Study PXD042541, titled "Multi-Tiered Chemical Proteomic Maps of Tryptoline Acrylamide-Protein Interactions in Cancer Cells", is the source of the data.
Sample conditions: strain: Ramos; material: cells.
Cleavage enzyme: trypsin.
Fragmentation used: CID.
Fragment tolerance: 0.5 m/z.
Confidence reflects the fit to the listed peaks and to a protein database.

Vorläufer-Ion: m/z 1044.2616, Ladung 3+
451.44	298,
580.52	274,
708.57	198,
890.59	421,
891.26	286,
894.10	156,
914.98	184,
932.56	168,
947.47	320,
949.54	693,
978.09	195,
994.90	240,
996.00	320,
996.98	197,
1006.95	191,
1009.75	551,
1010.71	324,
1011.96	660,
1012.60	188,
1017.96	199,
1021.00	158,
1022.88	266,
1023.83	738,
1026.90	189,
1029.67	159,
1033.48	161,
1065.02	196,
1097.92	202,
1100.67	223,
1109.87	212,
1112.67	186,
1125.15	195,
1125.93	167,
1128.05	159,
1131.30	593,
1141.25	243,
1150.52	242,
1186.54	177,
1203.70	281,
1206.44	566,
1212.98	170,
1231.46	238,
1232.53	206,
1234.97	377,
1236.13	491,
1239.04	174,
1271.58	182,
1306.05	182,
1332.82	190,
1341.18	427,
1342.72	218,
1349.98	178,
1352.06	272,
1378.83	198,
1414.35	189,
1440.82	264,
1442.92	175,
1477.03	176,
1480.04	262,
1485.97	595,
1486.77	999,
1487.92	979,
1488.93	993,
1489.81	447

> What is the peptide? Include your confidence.
[TMTpro]-ALTASEIEDLK[TMTpro]LENSSLQEK[TMTpro]
Confidence in the match: confident, 99%

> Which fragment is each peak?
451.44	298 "y1",
580.52	274 "y2",
708.57	198 "y3",
890.59	421 "b11(2+)",
891.26	286 "n/a",
894.10	156 "n/a",
914.98	184 "n/a",
932.56	168 "n/a",
947.47	320 "b12(2+)",
949.54	693 "y11(2+)",
978.09	195 "n/a",
994.90	240 "n/a",
996.00	320 "y6",
996.98	197 "y6+i",
1006.95	191 "y12(2+)",
1009.75	551 "n/a",
1010.71	324 "n/a",
1011.96	660 "b13(2+)",
1012.60	188 "n/a",
1017.96	199 "n/a",
1021.00	158 "n/a",
1022.88	266 "n/a",
1023.83	738 "n/a",
1026.90	189 "n/a",
1029.67	159 "n/a",
1033.48	161 "n/a",
1065.02	196 "n/a",
1097.92	202 "n/a",
1100.67	223 "n/a",
1109.87	212 "y7",
1112.67	186 "n/a",
1125.15	195 "n/a",
1125.93	167 "n/a",
1128.05	159 "y14(2+)",
1131.30	593 "n/a",
1141.25	243 "n/a",
1150.52	242 "n/a",
1186.54	177 "n/a",
1203.70	281 "n/a",
1206.44	566 "n/a",
1212.98	170 "n/a",
1231.46	238 "n/a",
1232.53	206 "n/a",
1234.97	377 "b9",
1236.13	491 "y16(2+)",
1239.04	174 "y8",
1271.58	182 "y17(2+)",
1306.05	182 "n/a",
1332.82	190 "n/a",
1341.18	427 "b19(2+)",
1342.72	218 "n/a",
1349.98	178 "n/a",
1352.06	272 "y9",
1378.83	198 "n/a",
1414.35	189 "n/a",
1440.82	264 "n/a",
1442.92	175 "n/a",
1477.03	176 "n/a",
1480.04	262 "n/a",
1485.97	595 "n/a",
1486.77	999 "n/a",
1487.92	979 "n/a",
1488.93	993 "n/a",
1489.81	447 "n/a"

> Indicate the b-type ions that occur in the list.
b9, b11, b12, b13 and b19.

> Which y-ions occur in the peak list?
y1, y2, y3, y6, y7, y8, y9, y11, y12, y14, y16 and y17.